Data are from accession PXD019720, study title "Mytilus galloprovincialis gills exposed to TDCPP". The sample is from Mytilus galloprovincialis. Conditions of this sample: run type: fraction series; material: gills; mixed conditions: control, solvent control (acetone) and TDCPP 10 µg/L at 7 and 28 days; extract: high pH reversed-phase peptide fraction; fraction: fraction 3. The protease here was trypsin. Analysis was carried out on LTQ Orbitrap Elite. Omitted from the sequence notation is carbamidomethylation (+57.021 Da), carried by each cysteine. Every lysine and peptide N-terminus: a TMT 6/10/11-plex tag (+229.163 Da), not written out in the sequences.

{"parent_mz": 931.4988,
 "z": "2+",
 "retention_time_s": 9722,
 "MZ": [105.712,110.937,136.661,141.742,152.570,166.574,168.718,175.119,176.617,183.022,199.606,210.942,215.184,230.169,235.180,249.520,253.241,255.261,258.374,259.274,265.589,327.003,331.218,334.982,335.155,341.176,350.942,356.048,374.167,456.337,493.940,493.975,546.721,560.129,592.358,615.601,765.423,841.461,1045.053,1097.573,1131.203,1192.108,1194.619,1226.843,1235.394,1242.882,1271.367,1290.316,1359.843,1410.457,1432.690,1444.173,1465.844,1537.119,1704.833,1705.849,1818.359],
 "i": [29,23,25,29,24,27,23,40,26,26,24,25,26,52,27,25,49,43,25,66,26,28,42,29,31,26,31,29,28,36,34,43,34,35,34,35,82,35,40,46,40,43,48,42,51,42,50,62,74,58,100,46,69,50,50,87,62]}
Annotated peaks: 175.119 y1 +R, 765.423 y7, 1432.690 y12, 331.218 b1 +T, 1097.573 b7, 1194.619 b8 +P, 230.169 tag ion
Possible peptides:
1) TVFEYVEPLPEGPR: 90%
Modified residues: only the fixed ones
Calculated mass: 1860.9825 Da
Bonds covered: 5 of 13
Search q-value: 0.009
Protein match: START domain-containing protein (MGAL_10B061317, A0A8B6H4U1)
Location: 65-78
Species: Mytilus galloprovincialis
Observed mass: 1860.983 Da
Order not fixed by the main ion series: F3-E7, L9-P13